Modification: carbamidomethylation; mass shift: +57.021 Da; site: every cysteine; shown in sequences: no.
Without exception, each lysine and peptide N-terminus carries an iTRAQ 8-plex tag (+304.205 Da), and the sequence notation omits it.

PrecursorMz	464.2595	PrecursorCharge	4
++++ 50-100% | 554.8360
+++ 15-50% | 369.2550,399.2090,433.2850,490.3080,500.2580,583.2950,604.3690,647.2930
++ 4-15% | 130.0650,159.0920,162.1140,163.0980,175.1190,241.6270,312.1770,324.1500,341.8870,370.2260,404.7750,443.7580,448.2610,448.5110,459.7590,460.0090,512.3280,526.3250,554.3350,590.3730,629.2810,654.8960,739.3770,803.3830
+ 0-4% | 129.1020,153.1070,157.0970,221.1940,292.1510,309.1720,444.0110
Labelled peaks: 175.12 y1 +R, 312.18 y2 +H, 399.21 y3 +S, 500.26 y4 +T, 647.29 y5 +M(ox), 324.15 y5++, 803.38 y7 +GV, 369.26 b1++ +K, 404.78 b2++ +A, 433.29 b3++ +G, 526.33 b4++ +W, 554.84 b5++ +G, 604.37 b6++ +V, 241.63 y4-H2O++, 583.30 y5-CH4SO, 629.28 y5-H2O, 292.15 y5-CH4SO++, 448.26 p-CH4SO++++, 459.76 p-H2O++++, 460.01 p-NH3++++, 129.10 int(GV-CO), 157.10 int(GV), 159.09 immonium W, 448.51 p-CH4SO++++ iso1
Assignment: KAGWGVM(ox)TSHR (99%)
Error: -5.5 ppm
Explained intensity: 77%
Bonds covered: 10 of 10
From protein: phosphopyruvate hydratase (Q5WQL9)
Position in protein: 347-357
Organism: Phaeodactylum tricornutum
Observed mass: 1853.009 Da
Order taken from the database: none

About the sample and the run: The analysed material came from Phaeodactylum tricornutum. Sample conditions: material: cells. Cleavage enzyme: trypsin. Measured on LTQ Orbitrap Velos.